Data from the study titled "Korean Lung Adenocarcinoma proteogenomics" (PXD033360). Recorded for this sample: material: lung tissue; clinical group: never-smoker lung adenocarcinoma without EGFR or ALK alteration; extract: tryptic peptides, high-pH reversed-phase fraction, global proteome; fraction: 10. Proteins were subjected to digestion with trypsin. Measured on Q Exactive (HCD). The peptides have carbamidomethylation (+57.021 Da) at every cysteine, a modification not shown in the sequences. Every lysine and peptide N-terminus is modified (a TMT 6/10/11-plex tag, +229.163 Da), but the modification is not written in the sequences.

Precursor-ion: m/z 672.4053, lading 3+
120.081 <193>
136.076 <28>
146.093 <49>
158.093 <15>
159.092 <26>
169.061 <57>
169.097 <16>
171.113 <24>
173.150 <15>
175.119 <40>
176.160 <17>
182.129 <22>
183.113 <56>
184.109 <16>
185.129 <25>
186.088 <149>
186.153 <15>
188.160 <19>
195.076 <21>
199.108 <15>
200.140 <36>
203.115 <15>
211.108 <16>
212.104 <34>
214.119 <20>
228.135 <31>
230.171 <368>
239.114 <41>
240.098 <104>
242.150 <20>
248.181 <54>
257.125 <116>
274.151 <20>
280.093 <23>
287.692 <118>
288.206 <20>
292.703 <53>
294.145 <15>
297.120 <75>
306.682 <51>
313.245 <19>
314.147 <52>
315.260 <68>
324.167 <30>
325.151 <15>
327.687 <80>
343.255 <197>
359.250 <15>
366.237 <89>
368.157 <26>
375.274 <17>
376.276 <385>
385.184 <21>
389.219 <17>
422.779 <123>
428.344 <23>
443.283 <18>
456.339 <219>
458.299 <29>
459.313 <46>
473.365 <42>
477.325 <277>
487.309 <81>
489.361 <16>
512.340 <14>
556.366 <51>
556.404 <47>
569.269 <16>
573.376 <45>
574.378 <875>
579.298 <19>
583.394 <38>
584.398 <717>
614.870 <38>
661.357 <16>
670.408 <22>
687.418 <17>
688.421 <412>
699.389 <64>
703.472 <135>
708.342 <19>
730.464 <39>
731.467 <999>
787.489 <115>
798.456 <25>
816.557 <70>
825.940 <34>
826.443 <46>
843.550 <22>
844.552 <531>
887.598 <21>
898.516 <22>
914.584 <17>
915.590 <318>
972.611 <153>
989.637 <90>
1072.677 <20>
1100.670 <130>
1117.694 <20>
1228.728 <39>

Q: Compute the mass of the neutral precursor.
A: The expression (m/z − 1.00728) × 3 evaluates to 2014.194 Da.

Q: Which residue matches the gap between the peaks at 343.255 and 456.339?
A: Observed difference: 113.084. Matching residue: leucine or isoleucine (L/I). Residue mass: 113.084.

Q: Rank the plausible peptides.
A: LLQFLAGQQVNPTK
Probability correct: 99%
Other contenders: none

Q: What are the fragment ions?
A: imm F (120.081) | internal GQ-CO (158.093) | internal PT-CO (171.113) | internal NP-CO (184.109) | internal LA (185.129) | internal GQ (186.088) | internal PT (199.108) | internal QV-CO (200.140) | internal NP (212.104) | internal VN (214.119) | internal QV (228.135) | intact tag (230.171) | internal LQ (242.150) | internal QQ (257.125) | y3 2+ (287.692) | internal GQQ (314.147) | a1 (315.260) | b1 (343.255) | y1-NH3 (359.250) | y1 (376.276) | internal AGQQ (385.184) | internal LQF (389.219) | a2 (428.344) | b2 (456.339) | y2-H2O (459.313) | y2 (477.325) | y3-H2O (556.366) | a3 (556.404) | y3 (574.378) | b3 (584.398) | y4-H2O (670.408) | y4 (688.421) | a4 (703.472) | b4 (731.467) | y5 (787.489) | a5 (816.557) | b5 (844.552) | a6 (887.598) | y6-NH3 (898.516) | b6 (915.590) | b7 (972.611) | a8 (1072.677) | b8 (1100.670) | b9 (1228.728)